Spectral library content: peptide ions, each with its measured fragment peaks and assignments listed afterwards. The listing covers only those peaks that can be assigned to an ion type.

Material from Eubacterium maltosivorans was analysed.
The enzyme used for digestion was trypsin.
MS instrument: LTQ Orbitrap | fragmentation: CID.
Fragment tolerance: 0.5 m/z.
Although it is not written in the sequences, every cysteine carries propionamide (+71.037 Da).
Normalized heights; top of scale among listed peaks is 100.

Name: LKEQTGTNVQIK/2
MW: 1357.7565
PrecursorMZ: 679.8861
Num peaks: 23
224.2 9 b2-H2O
242.3 11 b2
260.1 8 y2
482.3 17 b4-NH3
550.3 11 b10++ or y10-H2O++
582.3 19 b5-H2O
583.5 9 b5-H2O iso1
600.3 16 b5
623.6 23 y11++
640.4 13 b6-NH3
670.9 72 p-H2O++
758.4 16 b7
759.5 62 y7
760.5 17 y7 iso1
860.4 45 y8
988.5 30 y9
989.6 12 y9 iso1
1082.6 8 b10-NH3
1117.4 100 y10
1118.2 35 y10 iso1
1194.6 10 b11-H2O
1212.6 28 b11
1213.5 13 b11 iso1
How sure: near certain